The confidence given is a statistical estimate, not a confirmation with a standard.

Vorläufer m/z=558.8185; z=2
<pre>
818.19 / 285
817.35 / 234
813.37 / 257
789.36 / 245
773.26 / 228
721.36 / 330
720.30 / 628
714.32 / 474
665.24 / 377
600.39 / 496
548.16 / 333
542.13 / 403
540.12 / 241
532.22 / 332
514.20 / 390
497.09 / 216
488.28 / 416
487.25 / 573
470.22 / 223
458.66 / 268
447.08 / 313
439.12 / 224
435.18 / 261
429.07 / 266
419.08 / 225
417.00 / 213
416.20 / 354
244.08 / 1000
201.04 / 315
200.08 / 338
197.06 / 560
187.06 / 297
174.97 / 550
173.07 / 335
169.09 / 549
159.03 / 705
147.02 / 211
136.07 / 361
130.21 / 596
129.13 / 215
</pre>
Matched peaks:
147.02 → y1+
244.08 → y2+
470.22 → y4+
720.30 → y6+
458.66 → y8++
129.13 → y1-H2O+
173.07 → a2+
136.07 → imm. Y
721.36 → y6+ M+1
Possible peptides:
* AEPVYSLIPK (98%)
Mods: none
Chemical formula: C53H85N11O15
Calculated monoisotopic mass: 1115.6227 Da
Precursor error: -0.2 ppm
Cleavages seen: 5 of 9
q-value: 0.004
Species: Trichodesmium erythraeum
Residues the ladder does not order: A1-E2, P3-V4, Y5-S6

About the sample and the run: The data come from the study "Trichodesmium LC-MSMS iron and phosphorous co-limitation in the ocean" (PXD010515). Sample organism: Trichodesmium erythraeum IMS101. Recorded for this sample: strain: IMS101. Protein digestion was performed with trypsin. Measured on Orbitrap Fusion. Fragment tolerance: 0.5 m/z.